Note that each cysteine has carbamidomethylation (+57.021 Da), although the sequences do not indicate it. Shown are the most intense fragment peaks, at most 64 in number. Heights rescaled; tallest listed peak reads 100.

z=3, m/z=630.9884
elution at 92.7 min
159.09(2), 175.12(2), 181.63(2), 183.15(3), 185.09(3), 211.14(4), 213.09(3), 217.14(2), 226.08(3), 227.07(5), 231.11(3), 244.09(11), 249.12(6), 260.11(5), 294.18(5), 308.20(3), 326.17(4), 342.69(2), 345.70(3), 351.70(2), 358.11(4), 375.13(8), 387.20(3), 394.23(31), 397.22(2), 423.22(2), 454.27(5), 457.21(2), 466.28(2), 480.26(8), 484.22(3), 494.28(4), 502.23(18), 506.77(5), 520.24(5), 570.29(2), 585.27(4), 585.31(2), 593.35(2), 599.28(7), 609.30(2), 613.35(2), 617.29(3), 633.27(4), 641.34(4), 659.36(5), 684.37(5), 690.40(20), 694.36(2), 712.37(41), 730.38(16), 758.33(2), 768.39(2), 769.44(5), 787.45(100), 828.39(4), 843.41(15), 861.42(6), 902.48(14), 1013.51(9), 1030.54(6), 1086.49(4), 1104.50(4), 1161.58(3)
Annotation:
ion	m/z
y2 +FK	294.18
y3 +W	480.26
y4 +L	593.35
y5 +P	690.40
y5++	345.70
y6 +P	787.45
y6++	394.23
y7 +D	902.48
y8 +Q	1030.54
y9 +M	1161.58
b4	520.24
b5 +P	617.29
b6 +L	730.38
b7 +M	861.42
b9 +QD	1104.50
y8-NH3	1013.51
y8-H2O++	506.77
b3-H2O	387.20
b4-H2O	502.23
b5-H2O	599.28
b6-H2O	712.37
b7-H2O	843.41
b9-H2O	1086.49
a2	249.12
internal PL-CO	183.15
internal DP-CO	185.09
internal PL	211.14
internal DP	213.09
internal QD	244.09
internal MQ	260.11
internal PPL	308.20
internal DPL	326.17
internal MQD	375.13
internal PLW	397.22
internal DPPL	423.22
internal KDPL	454.27
internal DPLM	457.21
internal PPLW	494.28
internal PLMQD	585.27
internal PPLWF	641.34
imm. W	159.09
Ranking:
1. EFKDPLMQDPPLWFK (firm, 99%)
PTMs: none
Molecular formula: C91H131N19O23S
Calculated monoisotopic mass: 1889.9386 Da
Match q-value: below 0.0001
Observed mass: 1889.943 Da
Residues whose order the peaks leave open: E1-D4, F14-K15

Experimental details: Sampled organism(s): Cricetulus griseus. A non-antibody-producing CHO-K1GS cell line was grown in shake flasks to compare the proteome of exponential and stationary growth phases. Cells were harvested at 96 h (exponential, n = 4 flasks) and at 168 h (stationary, n = 4 flasks) after seeding. Experimental condition: strain: CHO-K1GS (non-antibody producing); material: cell pellet; medium: CD FortiCHO with 4 mM L-glutamine; treatment: cycloheximide before harvest; dose: 100 µg/ml for 5 min; time: 96 h (exponential phase). The protein sample was treated with trypsin for digestion. The spectra come from Orbitrap Eclipse, and fragmentation was by HCD.